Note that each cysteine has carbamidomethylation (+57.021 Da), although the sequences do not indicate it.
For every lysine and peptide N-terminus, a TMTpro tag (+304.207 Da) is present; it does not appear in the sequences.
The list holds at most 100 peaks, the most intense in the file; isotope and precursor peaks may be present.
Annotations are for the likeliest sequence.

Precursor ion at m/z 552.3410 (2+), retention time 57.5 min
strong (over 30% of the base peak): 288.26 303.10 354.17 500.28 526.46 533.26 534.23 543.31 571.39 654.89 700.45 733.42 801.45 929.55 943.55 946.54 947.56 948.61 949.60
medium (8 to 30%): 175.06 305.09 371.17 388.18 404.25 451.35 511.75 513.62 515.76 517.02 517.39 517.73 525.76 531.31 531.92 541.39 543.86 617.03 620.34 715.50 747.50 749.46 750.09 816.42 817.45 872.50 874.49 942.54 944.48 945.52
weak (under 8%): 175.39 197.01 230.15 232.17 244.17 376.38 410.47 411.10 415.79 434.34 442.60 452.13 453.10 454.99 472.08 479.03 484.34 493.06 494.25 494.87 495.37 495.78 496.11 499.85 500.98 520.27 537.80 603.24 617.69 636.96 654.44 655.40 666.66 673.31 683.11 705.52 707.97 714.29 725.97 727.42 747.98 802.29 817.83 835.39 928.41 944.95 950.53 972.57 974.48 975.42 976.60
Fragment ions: 175.06 y1, 371.17 y3, 404.25 b1, 484.34 y4, 533.26 b2, 543.31 p-H2O 2+, 571.39 y5, 620.34 b3, 700.45 y6, 715.50 b4-H2O, 733.42 b4, 929.55 b6
Proposed peptide: VESIPVR
Conf.: 98%
Chemical formula: C43[13C]7H87N11[15N]2O14; Mass error: +0.3 ppm; Bond coverage: 5 of 6; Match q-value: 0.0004; Precursor neutral mass: 1102.667 Da; Residues the ladder does not order: P5-V6

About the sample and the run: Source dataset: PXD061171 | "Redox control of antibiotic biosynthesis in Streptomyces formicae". Derived from Streptomyces formicae. Sample conditions: material: whole-cell biomass; medium: SFM agar; time: 5 days growth. Peptides were produced with trypsin as the protease. Acquisition details: instrument Orbitrap Eclipse, fragmentation CID. Low-resolution MS/MS; allow 0.5 m/z on fragment masses.